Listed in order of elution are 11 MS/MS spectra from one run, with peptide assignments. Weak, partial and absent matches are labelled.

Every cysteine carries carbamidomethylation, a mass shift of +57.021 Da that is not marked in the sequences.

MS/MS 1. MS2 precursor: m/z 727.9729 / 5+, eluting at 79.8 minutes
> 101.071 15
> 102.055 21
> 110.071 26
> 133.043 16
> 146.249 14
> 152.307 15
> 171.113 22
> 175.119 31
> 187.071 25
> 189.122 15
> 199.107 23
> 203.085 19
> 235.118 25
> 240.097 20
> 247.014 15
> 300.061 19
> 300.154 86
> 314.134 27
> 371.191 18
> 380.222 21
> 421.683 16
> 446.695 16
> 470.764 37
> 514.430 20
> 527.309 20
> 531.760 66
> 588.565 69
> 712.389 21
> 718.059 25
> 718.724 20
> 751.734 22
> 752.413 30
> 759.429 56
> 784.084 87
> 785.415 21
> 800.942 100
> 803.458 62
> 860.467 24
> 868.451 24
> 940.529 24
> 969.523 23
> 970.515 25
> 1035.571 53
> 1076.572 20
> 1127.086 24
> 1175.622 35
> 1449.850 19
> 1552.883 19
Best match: DALAQQLCEQGAPTDVTVHPHLAEIHSDSIILR picked at isotope +1
P(correct): 90%
Elemental formula: C156H252N46O52S
Measured neutral mass: 3634.828 Da (M+1 peak)
Order taken from the database: D1-A2, Q5-A12, D15-V16, T17-H19, H21-E24, S27-L32
Peak labels: 101.071 is imm Q, 102.055 is imm E, 110.071 is imm H, 133.043 is imm C(cam), 171.113 is PT-CO internal, 175.119 is y1, 187.071 is b2, 199.107 is PT internal, 235.118 is HP internal, 300.154 is b3, 314.134 is PTD internal, 371.191 is b4, 470.764 is y8++, 527.309 is y9++, 718.059 is y19+++, 751.734 is y20+++, 752.413 is y13++, 784.084 is y21+++, 800.942 is y14++, 803.458 is y7, 860.467 is y15-H2O++, 940.529 is y8, 969.523 is y17++, 1076.572 is y19++, 1127.086 is y20++, 1175.622 is y21++

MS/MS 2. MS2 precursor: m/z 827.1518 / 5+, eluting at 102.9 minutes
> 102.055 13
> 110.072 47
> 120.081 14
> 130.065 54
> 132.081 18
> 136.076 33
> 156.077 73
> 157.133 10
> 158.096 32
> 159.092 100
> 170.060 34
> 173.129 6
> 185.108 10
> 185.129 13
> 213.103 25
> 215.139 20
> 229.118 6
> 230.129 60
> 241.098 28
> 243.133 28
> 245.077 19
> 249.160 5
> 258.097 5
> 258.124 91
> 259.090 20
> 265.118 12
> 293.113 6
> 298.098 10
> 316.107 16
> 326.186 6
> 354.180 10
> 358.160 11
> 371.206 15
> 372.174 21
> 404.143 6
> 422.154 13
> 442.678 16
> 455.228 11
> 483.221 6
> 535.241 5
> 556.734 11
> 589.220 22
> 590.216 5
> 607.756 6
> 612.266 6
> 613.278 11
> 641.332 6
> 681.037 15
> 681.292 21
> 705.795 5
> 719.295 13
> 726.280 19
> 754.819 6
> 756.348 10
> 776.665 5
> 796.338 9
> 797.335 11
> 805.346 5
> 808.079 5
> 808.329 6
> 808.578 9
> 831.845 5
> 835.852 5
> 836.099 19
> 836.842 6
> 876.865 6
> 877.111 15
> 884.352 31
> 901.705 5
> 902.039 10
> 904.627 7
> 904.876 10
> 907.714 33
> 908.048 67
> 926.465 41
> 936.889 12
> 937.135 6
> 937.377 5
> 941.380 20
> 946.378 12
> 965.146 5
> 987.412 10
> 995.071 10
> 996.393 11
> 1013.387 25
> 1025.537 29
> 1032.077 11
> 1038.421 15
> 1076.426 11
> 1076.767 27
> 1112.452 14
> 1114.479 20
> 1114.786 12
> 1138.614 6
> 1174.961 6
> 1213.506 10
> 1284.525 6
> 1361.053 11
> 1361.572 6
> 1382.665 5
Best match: WALEEYLDEFDPCHCRPCQNGGLATVEGTHCLCH
P(correct): 90%
Elemental formula: C174H255N51O57S5
Measured neutral mass: 4130.723 Da
Order taken from the database: W1-A2, E4-L7, D8-E9, F10-D11, P12-N20, G21-L23, G28-T29, C31-L32
Peak labels: 102.055 is imm E, 110.072 is imm H, 120.081 is imm F, 136.076 is imm Y, 156.077 is y1, 159.092 is imm W, 230.129 is a2, 258.124 is b2, 298.098 is y2-H2O, 316.107 is y2, 358.160 is LDE internal, 371.206 is b3, 372.174 is LEE internal, 404.143 is EEY-H2O internal, 422.154 is EEY internal, 442.678 is y7++, 535.241 is LEEY internal, 556.734 is y9++, 589.220 is y4, 726.280 is y5, 756.348 is y14++, 808.329 is PCHCRP internal, 884.352 is y7, 907.714 is y23+++, 908.048 is y23+++ isotope, 995.071 is y25+++, 1013.387 is y8, 1076.426 is y27+++, 1076.767 is y27+++ isotope, 1112.452 is y9, 1213.506 is y10, 1284.525 is y11, 1361.053 is y23++

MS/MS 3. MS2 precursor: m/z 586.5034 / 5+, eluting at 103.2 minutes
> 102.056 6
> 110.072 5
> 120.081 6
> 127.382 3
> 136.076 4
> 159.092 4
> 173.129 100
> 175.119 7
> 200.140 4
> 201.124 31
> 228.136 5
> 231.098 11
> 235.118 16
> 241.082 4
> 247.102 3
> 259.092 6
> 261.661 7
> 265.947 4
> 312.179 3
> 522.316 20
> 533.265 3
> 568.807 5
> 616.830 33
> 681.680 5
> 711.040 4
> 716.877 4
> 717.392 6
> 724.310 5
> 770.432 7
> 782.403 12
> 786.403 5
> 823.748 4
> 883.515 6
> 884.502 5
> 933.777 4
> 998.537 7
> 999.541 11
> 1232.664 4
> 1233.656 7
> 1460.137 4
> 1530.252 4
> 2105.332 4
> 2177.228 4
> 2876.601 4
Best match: SLEELNLSHNNLMSLPHDLFTPLHR picked at isotope +1
P(correct): 90%
Elemental formula: C129H203N37O39S
Measured neutral mass: 2927.481 Da (M+1 peak)
Order taken from the database: S1-L2, E3-L12, S14-L15, P16-H17, F20-T21, P22-L23
Peak labels: 102.056 is imm E, 110.072 is imm H, 120.081 is imm F, 173.129 is a2, 175.119 is y1, 200.140 is LN-CO internal, 201.124 is b2, 228.136 is LN internal, 231.098 is EE-CO internal, 235.118 is PH internal, 241.082 is EE-H2O internal, 259.092 is EE internal, 261.661 is y4++, 312.179 is y2, 522.316 is y4, 616.830 is y10++, 716.877 is y12++, 770.432 is y6, 782.403 is y13++, 883.515 is y7, 998.537 is y8, 999.541 is y8 isotope, 1232.664 is y10

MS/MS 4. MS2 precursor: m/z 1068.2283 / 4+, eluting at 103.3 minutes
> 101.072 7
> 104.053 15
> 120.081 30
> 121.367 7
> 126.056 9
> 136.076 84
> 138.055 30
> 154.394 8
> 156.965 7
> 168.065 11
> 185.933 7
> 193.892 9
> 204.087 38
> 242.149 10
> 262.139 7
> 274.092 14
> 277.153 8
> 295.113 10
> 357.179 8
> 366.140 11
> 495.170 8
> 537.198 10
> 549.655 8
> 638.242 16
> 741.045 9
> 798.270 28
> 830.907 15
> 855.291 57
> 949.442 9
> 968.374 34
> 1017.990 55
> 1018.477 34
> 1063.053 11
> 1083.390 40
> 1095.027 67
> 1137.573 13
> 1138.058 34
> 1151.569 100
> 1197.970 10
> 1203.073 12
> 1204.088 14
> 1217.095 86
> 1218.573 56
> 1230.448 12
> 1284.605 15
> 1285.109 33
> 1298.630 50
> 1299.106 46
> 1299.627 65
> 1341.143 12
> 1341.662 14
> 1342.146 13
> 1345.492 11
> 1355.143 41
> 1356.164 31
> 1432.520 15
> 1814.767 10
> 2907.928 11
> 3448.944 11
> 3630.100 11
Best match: TNTFRPTMPEEVTRPNYPGIMYLQ[Deamidated]SDFDLGCTCDDK
P(correct): 55%
Close rivals: TNTFRPTMPEEVTRPNYPGIMYLQSDFDLGCTCDDK picked at isotope +1 35%
Deamidation and a 13C precursor both add about 1 Da.
Measured neutral mass: 4268.884 Da
Peak labels for the first candidate: 104.053 is imm M, 120.081 is imm F, 136.076 is imm Y, 262.139 is y2, 277.153 is YL internal, 537.198 is y4, 638.242 is y5, 798.270 is y6, 830.907 is b14++, 855.291 is y7, 949.442 is b8, 968.374 is y8, 1017.990 is b17++, 1083.390 is y9, 1095.027 is b19++, 1151.569 is b20++, 1217.095 is b21++, 1298.630 is b22++, 1345.492 is y11, 1355.143 is b23++, 1432.520 is y12

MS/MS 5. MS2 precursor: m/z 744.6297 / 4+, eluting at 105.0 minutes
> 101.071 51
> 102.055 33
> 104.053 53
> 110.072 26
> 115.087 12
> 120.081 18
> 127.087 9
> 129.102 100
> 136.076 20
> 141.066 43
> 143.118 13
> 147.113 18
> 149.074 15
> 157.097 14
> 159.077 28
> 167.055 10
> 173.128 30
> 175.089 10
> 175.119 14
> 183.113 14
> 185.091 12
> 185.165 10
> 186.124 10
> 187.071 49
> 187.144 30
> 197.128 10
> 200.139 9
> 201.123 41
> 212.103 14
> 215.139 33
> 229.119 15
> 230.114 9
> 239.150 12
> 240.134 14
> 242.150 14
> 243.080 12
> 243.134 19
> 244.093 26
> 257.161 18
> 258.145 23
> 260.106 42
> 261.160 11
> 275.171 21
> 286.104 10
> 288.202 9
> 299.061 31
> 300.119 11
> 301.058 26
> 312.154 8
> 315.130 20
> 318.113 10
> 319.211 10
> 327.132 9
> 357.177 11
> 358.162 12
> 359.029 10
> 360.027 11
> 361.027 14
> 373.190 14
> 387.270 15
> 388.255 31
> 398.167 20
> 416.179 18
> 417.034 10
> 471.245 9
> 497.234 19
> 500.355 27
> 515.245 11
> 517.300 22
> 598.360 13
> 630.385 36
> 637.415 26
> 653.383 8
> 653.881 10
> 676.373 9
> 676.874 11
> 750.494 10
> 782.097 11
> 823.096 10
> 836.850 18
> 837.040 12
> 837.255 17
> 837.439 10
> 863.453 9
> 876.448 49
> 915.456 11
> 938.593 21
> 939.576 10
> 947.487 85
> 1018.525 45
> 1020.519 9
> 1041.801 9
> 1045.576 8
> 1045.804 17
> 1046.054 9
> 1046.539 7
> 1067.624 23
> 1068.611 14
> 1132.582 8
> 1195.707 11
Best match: ADQTVLTEDEKKELENLAAMDLELQK picked at isotope +1
P(correct): 90%
Elemental formula: C126H212N32O48S
Measured neutral mass: 2974.490 Da (M+1 peak)
Order taken from the database: A1-D2, L6-L17, M20-D21
Peak labels: 101.071 is imm Q, 102.055 is imm E, 104.053 is imm M, 129.102 is y1-H2O, 147.113 is y1, 159.077 is a2, 187.071 is b2, 257.161 is y2-H2O, 258.145 is y2-NH3, 275.171 is y2, 315.130 is b3, 318.113 is AMD internal, 357.177 is LEN internal, 358.162 is DLE internal, 388.255 is y3, 398.167 is b4-H2O, 416.179 is b4, 471.245 is DLEL internal, 497.234 is b5-H2O, 515.245 is b5, 517.300 is y4, 630.385 is y5, 876.448 is y7, 947.487 is y8, 1018.525 is y9

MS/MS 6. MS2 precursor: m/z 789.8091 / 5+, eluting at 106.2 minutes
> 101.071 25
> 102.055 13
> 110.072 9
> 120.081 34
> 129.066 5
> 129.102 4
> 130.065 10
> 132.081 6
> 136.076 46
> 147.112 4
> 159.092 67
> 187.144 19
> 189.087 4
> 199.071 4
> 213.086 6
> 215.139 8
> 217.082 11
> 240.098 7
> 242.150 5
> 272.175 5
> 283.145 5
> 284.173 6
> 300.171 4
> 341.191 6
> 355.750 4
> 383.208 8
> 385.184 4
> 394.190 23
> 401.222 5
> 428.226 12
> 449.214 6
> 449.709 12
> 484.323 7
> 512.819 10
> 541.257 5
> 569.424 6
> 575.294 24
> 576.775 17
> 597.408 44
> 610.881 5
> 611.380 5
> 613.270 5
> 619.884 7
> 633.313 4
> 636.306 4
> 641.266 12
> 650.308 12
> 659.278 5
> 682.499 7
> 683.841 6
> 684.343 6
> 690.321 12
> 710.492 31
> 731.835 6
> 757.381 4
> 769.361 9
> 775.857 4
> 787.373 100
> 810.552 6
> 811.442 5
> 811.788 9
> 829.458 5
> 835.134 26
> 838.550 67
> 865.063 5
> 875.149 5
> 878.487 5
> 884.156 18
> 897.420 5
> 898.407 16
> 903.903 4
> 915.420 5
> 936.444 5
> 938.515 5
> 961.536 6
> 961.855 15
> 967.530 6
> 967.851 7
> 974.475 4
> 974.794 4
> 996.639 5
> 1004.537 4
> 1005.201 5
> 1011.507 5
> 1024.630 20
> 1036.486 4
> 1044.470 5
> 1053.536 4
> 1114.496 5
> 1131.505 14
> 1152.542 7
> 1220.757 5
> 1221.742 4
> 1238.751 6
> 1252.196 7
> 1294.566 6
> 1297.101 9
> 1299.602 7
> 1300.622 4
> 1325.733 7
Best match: RILTILQWLTLPDHERPSVYAFYSEQPDFSGHK picked at isotope +1
P(correct): 90%
Elemental formula: C183H271N47O51
Measured neutral mass: 3944.009 Da (M+1 peak)
Order taken from the database: R1-T4, P12-Y20
Peak labels: 101.071 is imm Q, 102.055 is imm E, 110.072 is imm H, 120.081 is imm F, 129.102 is y1-H2O, 136.076 is imm Y, 147.112 is y1, 159.092 is imm W, 187.144 is LT-CO internal, 189.087 is SE-CO internal, 199.071 is SE-H2O internal, 213.086 is PD internal, 215.139 is LT internal, 217.082 is SE internal, 242.150 is LQ internal, 272.175 is WL-CO internal, 284.173 is y2, 300.171 is WL internal, 341.191 is y3, 355.750 is b6++, 385.184 is y7-H2O++, 394.190 is y7++, 428.226 is y4, 449.214 is y8-H2O++, 449.709 is y8-NH3++, 484.323 is b4, 512.819 is b8++, 575.294 is y5, 597.408 is b5, 610.881 is b10-H2O++, 611.380 is b10-H2O++ isotope, 619.884 is b10++, 641.266 is PDFSGH internal, 682.499 is a6, 690.321 is y6, 710.492 is b6, 769.361 is y7-H2O, 787.373 is y7, 810.552 is a7, 811.442 is b20+++, 835.134 is b21+++, 838.550 is b7, 865.063 is y22+++, 884.156 is b22+++, 897.420 is y8-H2O, 898.407 is y8-NH3, 915.420 is y8, 936.444 is y24+++, 938.515 is b23+++, 967.530 is b24+++, 996.639 is a8, 1024.630 is b8, 1044.470 is y9, 1131.505 is y10, 1220.757 is b10-H2O, 1221.742 is b10-NH3, 1238.751 is b10, 1252.196 is b21++, 1294.566 is y11, 1297.101 is y22++, 1325.733 is b22++

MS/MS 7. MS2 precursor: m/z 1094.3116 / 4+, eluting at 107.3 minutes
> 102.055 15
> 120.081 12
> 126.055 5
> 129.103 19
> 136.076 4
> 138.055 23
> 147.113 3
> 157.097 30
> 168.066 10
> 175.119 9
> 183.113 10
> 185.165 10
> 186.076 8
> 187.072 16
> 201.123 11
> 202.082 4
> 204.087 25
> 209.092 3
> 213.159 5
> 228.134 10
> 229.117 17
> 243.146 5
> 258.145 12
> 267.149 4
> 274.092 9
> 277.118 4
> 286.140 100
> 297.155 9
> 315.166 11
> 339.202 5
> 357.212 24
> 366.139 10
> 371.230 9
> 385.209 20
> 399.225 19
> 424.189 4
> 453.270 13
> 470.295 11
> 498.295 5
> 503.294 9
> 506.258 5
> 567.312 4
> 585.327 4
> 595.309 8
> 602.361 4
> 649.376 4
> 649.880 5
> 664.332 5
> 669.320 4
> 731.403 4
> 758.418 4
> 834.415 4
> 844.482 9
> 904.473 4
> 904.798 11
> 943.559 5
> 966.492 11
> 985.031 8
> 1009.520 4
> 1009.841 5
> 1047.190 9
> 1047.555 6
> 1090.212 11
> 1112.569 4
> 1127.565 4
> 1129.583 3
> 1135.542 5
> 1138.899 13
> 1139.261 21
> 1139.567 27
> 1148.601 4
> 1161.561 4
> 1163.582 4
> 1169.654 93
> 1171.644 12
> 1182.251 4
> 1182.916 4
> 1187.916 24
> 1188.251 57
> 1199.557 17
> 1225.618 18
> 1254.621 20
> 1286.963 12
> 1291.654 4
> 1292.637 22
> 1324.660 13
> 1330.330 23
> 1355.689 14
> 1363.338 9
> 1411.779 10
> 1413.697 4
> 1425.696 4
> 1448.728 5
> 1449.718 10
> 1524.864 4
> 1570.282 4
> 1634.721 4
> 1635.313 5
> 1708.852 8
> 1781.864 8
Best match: VGEVLNSIFFELEADEREPTESTQQLNKPEVLEVTLNR picked at isotope +1
P(correct): 90%
Elemental formula: C191H306N50O67
Measured neutral mass: 4373.217 Da (M+1 peak)
Order taken from the database: V1-G2, F10-E13, A14-D15, E16-E18, P19-E21, S22-Q25, P29-E30, L36-N37
Peak labels: 102.055 is imm E, 120.081 is imm F, 129.103 is a2, 157.097 is b2, 175.119 is y1, 183.113 is SI-H2O internal, 185.165 is VL-CO internal, 187.072 is GE internal, 201.123 is SI internal, 202.082 is NS internal, 213.159 is VL internal, 228.134 is LN internal, 229.117 is EV internal, 243.146 is y4-H2O++, 258.145 is a3, 277.118 is FE internal, 286.140 is b3, 297.155 is LNS-H2O internal, 315.166 is LNS internal, 357.212 is a4, 385.209 is b4, 399.225 is GEVL internal, 470.295 is a5, 498.295 is b5, 503.294 is y4, 585.327 is y10++, 595.309 is b6-NH3, 602.361 is y5, 649.376 is y11++, 649.880 is y11++ isotope, 731.403 is y6, 844.482 is y7, 943.559 is y8, 966.492 is b17-NH3++, 985.031 is y17++, 1138.899 is y29+++, 1148.601 is y20++, 1169.654 is y10, 1187.916 is y30+++, 1188.251 is y30+++ isotope, 1225.618 is y31+++, 1254.621 is y32+++, 1292.637 is y33+++, 1324.660 is b35+++, 1330.330 is y34+++, 1355.689 is y23++, 1411.779 is y12, 1448.728 is y25++, 1524.864 is y13

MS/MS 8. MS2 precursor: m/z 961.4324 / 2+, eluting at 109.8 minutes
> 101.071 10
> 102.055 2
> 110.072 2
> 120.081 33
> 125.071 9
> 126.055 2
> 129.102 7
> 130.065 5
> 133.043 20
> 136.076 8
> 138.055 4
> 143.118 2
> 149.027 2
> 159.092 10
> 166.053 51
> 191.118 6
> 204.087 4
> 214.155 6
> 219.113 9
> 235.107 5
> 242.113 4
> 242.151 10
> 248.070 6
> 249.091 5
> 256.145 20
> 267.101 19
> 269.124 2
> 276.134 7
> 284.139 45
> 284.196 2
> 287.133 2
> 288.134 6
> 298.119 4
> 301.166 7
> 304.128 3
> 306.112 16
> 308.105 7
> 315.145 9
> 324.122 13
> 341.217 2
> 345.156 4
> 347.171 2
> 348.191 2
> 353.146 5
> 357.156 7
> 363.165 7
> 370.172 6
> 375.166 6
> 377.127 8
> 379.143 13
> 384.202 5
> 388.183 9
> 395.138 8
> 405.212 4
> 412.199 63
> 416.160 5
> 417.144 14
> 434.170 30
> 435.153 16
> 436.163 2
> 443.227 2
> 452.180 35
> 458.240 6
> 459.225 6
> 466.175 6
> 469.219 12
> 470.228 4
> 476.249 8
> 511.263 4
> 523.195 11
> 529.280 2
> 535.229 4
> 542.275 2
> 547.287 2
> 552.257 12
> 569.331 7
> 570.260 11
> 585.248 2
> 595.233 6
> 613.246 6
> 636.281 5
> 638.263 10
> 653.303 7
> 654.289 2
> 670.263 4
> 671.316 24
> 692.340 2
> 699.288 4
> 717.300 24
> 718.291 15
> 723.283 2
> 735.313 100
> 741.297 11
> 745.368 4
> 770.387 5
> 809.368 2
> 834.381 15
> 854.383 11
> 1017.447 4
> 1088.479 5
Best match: AFCSFQIYAVPWQGTM[Oxidation]
P(correct): 99%
Elemental formula: C89H124N20O24S2
Measured neutral mass: 1920.850 Da
Order taken from the database: A1-F2
Peak labels: 101.071 is imm Q, 102.055 is y1-CH4SO, 120.081 is imm F, 133.043 is imm C(cam), 136.076 is imm Y, 159.092 is imm W, 166.053 is y1, 191.118 is a2, 214.155 is QI-CO internal, 219.113 is b2, 235.107 is SF internal, 242.151 is QI internal, 248.070 is CS internal, 249.091 is y2-H2O, 256.145 is PW-CO internal, 267.101 is y2, 269.124 is QGT-H2O internal, 276.134 is FQ internal, 284.139 is PW internal, 287.133 is QGT internal, 306.112 is y3-H2O, 308.105 is FC internal, 315.145 is WQ internal, 324.122 is y3, 345.156 is SFQ-H2O internal, 348.191 is IYA internal, 363.165 is SFQ internal, 377.127 is FCS-H2O internal, 379.143 is b3, 388.183 is y4-CH4SO, 395.138 is FCS internal, 405.212 is QIY internal, 412.199 is PWQ internal, 434.170 is y4-H2O, 435.153 is y4-NH3, 452.180 is y4, 466.175 is b4, 469.219 is PWQG internal, 476.249 is SFQI internal, 511.263 is VPWQ internal, 523.195 is CSFQ internal, 585.248 is a5, 595.233 is b5-H2O, 613.246 is b5, 638.263 is y5, 671.316 is y6-CH4SO, 717.300 is y6-H2O, 718.291 is y6-NH3, 735.313 is y6, 741.297 is b6, 770.387 is y7-CH4SO, 834.381 is y7, 854.383 is b7, 1017.447 is b8, 1088.479 is b9

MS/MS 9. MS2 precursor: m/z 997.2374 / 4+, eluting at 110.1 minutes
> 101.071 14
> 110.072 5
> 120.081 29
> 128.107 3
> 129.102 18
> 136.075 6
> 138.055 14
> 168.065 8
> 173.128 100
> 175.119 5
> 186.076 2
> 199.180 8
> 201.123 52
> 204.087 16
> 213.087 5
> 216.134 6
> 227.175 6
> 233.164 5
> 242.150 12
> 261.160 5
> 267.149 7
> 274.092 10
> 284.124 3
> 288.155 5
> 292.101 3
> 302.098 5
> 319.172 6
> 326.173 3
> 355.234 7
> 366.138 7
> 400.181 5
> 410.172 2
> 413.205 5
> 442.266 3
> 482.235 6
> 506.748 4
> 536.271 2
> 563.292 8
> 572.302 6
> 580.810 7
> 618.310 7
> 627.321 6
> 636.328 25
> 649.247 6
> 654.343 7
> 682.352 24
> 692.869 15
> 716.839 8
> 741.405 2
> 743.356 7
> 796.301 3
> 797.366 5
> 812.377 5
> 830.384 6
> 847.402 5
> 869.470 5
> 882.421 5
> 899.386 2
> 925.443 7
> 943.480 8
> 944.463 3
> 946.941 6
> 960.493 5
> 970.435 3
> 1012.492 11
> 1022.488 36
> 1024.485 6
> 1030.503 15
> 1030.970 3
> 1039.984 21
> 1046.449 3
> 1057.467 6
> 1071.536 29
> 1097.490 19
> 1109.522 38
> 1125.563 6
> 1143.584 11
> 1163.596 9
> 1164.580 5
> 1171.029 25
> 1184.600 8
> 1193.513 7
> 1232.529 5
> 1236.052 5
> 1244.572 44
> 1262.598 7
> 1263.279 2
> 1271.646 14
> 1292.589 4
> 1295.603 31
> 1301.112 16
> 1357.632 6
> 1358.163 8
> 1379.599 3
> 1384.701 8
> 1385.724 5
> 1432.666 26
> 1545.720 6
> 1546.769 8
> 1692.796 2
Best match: TVSDSKPDLSLQLIFFDGEEAFLHWSPQDSLYGSR picked at isotope +1
P(correct): 90%
Elemental formula: C181H266N44O58
Measured neutral mass: 3984.920 Da (M+1 peak)
Order taken from the database: T1-V2, D4-K6, P7-D8, G18-E19, S30-L31, G33-S34
Peak labels: 101.071 is imm Q, 110.072 is imm H, 120.081 is imm F, 136.075 is imm Y, 173.128 is a2, 175.119 is y1, 199.180 is LI-CO internal, 201.123 is b2, 213.087 is PD internal, 216.134 is SK internal, 227.175 is LI internal, 233.164 is IF-CO internal, 242.150 is LQ internal, 261.160 is IF internal, 288.155 is b3, 302.098 is DGE internal, 319.172 is y3, 326.173 is PDL internal, 355.234 is LQL internal, 410.172 is FFD internal, 413.205 is PDLS internal, 442.266 is LSLQ internal, 482.235 is y4, 506.748 is b10-H2O++, 563.292 is b11-H2O++, 572.302 is b11++, 618.310 is b6, 627.321 is b12-H2O++, 636.328 is b12++, 654.343 is PDLSLQ internal, 682.352 is y6, 692.869 is b13++, 716.839 is y12++, 797.366 is y7, 812.377 is b8-H2O, 830.384 is b8, 882.421 is y15++, 925.443 is y8, 943.480 is b9, 946.941 is y16++, 1012.492 is b10-H2O, 1022.488 is y9, 1030.503 is b10, 1030.970 is y18-H2O++, 1039.984 is y18++, 1097.490 is y19++, 1109.522 is y10, 1125.563 is b11-H2O, 1143.584 is b11, 1171.029 is y20++, 1236.052 is y21-NH3++, 1244.572 is y21++, 1271.646 is b12, 1292.589 is y22-NH3++, 1295.603 is y11, 1301.112 is y22++, 1357.632 is y23++, 1432.666 is y12, 1545.720 is y13, 1692.796 is y14

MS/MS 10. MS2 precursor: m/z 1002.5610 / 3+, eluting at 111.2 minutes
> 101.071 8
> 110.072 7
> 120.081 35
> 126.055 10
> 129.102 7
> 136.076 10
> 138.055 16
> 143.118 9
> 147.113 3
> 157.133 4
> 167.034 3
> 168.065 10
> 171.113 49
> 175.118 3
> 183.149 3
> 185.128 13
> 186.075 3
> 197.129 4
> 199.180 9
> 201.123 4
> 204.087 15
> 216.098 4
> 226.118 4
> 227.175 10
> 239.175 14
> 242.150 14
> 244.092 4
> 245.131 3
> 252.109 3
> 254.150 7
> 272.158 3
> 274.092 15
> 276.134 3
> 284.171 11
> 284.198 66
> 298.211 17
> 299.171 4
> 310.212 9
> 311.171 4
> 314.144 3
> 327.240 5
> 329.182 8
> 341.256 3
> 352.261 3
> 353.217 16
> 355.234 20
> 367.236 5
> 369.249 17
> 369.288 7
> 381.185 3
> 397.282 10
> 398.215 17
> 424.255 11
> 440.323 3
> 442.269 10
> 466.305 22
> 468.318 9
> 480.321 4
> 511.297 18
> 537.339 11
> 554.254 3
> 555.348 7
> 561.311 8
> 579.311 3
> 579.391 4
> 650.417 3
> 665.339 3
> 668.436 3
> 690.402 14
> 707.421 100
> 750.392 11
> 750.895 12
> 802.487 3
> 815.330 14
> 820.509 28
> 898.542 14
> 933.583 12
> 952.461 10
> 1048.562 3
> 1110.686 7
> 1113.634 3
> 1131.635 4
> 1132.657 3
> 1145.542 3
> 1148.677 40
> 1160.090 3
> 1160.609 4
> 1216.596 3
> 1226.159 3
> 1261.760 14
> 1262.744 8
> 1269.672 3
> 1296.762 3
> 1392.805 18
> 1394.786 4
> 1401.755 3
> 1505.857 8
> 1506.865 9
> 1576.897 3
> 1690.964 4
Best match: VALLASLQDGAFQNALMISQLLPVLNHK picked at isotope +1
P(correct): 85%
Elemental formula: C136H226N36O38S
Measured neutral mass: 3004.661 Da (M+1 peak)
Order taken from the database: V1-A2, Q8-Q13, N14-L16, S19-Q20, P23-V24
Peak labels: 101.071 is imm Q, 110.072 is imm H, 120.081 is imm F, 129.102 is y1-H2O, 143.118 is a2, 147.113 is y1, 157.133 is AL-CO internal, 171.113 is b2, 185.128 is AL internal, 197.129 is PV internal, 199.180 is LL-CO internal, 201.123 is SL internal, 216.098 is SQ internal, 227.175 is LL internal, 242.150 is LQ internal, 244.092 is QD internal, 245.131 is LM internal, 252.109 is NH internal, 276.134 is FQ internal, 284.171 is y2, 284.198 is b3, 298.211 is ALL internal, 299.171 is NAL internal, 310.212 is LPV internal, 311.171 is SLQ-H2O internal, 314.144 is QNA internal, 329.182 is SLQ internal, 355.234 is QLL internal, 369.249 is ALLA internal, 369.288 is a4, 381.185 is y3-NH3, 397.282 is b4, 398.215 is y3, 424.255 is PVLN internal, 440.323 is a5, 442.269 is ISQL internal, 468.318 is b5, 511.297 is y4, 537.339 is b6-H2O, 555.348 is b6, 561.311 is PVLNH internal, 650.417 is b7-H2O, 668.436 is b7, 690.402 is y6-NH3, 707.421 is y6, 820.509 is y7, 933.583 is y8, 1148.677 is y10, 1160.609 is y21-NH3++, 1261.760 is y11, 1392.805 is y12, 1690.964 is y15

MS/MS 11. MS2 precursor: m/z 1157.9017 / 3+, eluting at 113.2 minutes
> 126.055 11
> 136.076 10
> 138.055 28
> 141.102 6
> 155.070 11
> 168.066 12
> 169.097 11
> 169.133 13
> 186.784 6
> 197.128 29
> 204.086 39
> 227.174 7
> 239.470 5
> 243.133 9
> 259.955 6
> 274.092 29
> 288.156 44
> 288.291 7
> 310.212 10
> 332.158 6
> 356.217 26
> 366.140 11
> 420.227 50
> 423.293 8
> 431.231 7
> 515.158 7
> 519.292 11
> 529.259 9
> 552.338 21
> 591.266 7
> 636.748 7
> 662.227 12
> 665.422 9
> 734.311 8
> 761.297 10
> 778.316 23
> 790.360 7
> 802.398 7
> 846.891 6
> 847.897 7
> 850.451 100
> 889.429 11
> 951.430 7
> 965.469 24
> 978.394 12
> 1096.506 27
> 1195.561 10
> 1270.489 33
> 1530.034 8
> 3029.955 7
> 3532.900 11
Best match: QCDQFVAEYEPVLIEILVEVMDPSFVCLK picked at isotope +1
P(correct): 90%
Elemental formula: C157H244N34O48S3
Measured neutral mass: 3470.683 Da (M+1 peak)
Order taken from the database: Q1-V6, A7-E8, Y9-E10, P11-E19, P23-F25, C27-K29
Peak labels: 136.076 is imm Y, 169.133 is PV-CO internal, 197.128 is PV internal, 227.174 is LI internal, 243.133 is IE internal, 310.212 is PVL internal, 332.158 is PSF internal, 356.217 is LIE internal, 420.227 is y3, 423.293 is PVLI internal, 515.158 is b4-NH3, 519.292 is y4, 552.338 is PVLIE internal, 662.227 is b5-NH3, 665.422 is PVLIEI internal, 761.297 is b6-NH3, 778.316 is b6, 850.451 is y7, 965.469 is y8, 978.394 is b8, 1096.506 is y9, 1195.561 is y10, 1270.489 is b10

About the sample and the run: Sample origin: Homo sapiens. Recorded for this sample: material: cerebrospinal fluid; method: label-free nanoLC-MS/MS, Q Exactive DDA Top12. Fragmented by HCD.